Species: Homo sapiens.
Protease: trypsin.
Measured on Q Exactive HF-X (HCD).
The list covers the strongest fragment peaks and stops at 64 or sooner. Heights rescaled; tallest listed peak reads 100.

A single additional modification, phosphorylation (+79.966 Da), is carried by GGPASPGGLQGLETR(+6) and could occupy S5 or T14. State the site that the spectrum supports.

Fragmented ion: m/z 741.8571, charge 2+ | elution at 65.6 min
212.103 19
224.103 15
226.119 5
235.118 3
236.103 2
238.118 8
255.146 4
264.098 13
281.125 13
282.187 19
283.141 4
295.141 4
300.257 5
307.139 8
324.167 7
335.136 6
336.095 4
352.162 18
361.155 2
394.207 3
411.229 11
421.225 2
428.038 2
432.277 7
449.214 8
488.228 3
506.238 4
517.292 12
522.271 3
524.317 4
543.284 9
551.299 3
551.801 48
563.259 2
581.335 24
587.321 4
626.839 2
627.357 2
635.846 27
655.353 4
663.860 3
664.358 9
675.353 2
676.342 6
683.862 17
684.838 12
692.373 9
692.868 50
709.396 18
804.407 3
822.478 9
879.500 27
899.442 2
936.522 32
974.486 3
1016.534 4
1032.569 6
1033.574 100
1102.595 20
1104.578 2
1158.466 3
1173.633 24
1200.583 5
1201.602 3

S5 bears the modification, and the peptide is GGPAS(ph)PGGLQGLETR(+6). The ions y8 at 879.500, y9 at 936.522 and y10 at 1033.574 fit S5 and not T14.

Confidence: 0.99
Interpreted peaks:
282.187 → y2
411.229 → y3
524.317 → y4
581.335 → y5
709.396 → y6
822.478 → y7
879.500 → y8
936.522 → y9
1033.574 → y10
517.292 → y10²⁺
1200.583 → y11
684.838 → y13²⁺
212.103 → b3
283.141 → b4
394.207 → y3-NH3
692.373 → y6-NH3
1102.595 → y11-H3PO4
551.801 → y11-H3PO4²⁺
1173.633 → y12-H3PO4
587.321 → y12-H3PO4²⁺
635.846 → y13-H3PO4²⁺
664.358 → y14-H3PO4²⁺
352.162 → b5-H3PO4
449.214 → b6-H3PO4
506.238 → b7-H3PO4
563.259 → b8-H3PO4
676.342 → b9-H3PO4
804.407 → b10-H3PO4
255.146 → a4
692.868 → parent-H3PO4²⁺
226.119 → int. GPA
336.095 → int. PAS(ph)